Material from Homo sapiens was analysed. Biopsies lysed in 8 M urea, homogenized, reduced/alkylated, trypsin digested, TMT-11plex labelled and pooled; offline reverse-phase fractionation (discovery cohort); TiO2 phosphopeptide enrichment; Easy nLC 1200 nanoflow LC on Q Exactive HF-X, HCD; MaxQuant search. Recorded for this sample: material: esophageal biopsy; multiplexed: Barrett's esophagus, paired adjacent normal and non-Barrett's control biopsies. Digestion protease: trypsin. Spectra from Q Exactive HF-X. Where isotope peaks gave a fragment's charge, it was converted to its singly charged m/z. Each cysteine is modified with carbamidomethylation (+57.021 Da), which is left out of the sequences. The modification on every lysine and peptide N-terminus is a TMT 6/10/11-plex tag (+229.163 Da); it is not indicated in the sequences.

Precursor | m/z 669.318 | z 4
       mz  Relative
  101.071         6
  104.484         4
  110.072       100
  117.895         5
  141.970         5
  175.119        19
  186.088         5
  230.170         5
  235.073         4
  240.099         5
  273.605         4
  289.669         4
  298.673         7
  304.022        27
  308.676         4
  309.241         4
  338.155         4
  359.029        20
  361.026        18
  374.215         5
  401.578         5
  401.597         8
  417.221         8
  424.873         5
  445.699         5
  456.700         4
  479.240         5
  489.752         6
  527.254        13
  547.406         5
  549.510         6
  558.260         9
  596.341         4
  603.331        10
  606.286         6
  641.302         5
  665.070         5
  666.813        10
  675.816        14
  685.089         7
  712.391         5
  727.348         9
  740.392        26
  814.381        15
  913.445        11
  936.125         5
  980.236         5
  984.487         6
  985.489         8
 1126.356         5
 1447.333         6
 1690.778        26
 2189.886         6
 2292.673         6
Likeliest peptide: QSGTHHTESSSHGQAVSSHEQAR
P(correct): 90%
Modified residues: only the fixed ones; Calculated mass: 2673.2443 Da; Bond coverage: 10 of 22; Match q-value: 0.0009; Protein: Filaggrin (FLG, P20930); Species: Homo sapiens
Peak labels: 101.071 (imm. Q) | 110.072 (imm. H) | 175.119 (y1) | 186.088 (int(GQ)) | 230.170 (cleaved tag) | 374.215 (y3) | 489.752 (b7²⁺) | 603.331 (b4) | 641.302 (b10²⁺) | 675.816 (b11-H2O²⁺) | 712.391 (a5) | 727.348 (y6) | 740.392 (b5) | 814.381 (y7) | 913.445 (y8) | 984.487 (y9) | 985.489 (y9 iso1) | 1690.778 (b14)